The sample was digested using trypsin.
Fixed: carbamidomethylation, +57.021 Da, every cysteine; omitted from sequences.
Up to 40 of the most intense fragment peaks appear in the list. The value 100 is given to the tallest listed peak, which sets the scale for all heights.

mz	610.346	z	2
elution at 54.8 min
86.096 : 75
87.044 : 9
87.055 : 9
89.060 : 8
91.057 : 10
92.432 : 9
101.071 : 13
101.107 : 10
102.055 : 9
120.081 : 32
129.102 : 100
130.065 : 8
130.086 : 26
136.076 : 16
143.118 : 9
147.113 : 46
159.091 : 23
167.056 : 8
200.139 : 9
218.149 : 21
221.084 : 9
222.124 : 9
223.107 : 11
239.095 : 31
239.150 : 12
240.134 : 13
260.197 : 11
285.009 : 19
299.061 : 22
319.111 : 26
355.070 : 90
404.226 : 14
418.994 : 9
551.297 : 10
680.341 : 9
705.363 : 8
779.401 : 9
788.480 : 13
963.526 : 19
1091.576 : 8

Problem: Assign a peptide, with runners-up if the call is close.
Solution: KQALVEFWAK
Chance of being right: 0.99
Next best: none

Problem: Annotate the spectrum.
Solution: L/I immonium (86.096); Q immonium (101.071); a(1) (101.107); E immonium (102.055); F immonium (120.081); y(1)-H2O (129.102); y(1)-NH3 (130.086); y(1) (147.113); W immonium (159.091); y(2)-H2O (200.139); y(2) (218.149); b(2)-H2O (239.150); b(2)-NH3 (240.134); y(3) (404.226); y(4) (551.297); y(5) (680.341); y(6) (779.401); y(8) (963.526); y(9) (1091.576)

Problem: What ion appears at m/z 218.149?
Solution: You are looking at y(2) at m/z 218.149, which corresponds to the last 2 residues (AK), charge 1+.

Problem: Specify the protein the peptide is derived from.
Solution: Putative peptidyl-prolyl cis-trans isomerase HP_0175 (HP_0175, P56112, Helicobacter pylori), residues 115 to 124.

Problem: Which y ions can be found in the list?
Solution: y1, y2, y3, y4, y5, y6, y8 and y9.

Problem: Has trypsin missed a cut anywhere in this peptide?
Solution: Missed sites: 1, after K1.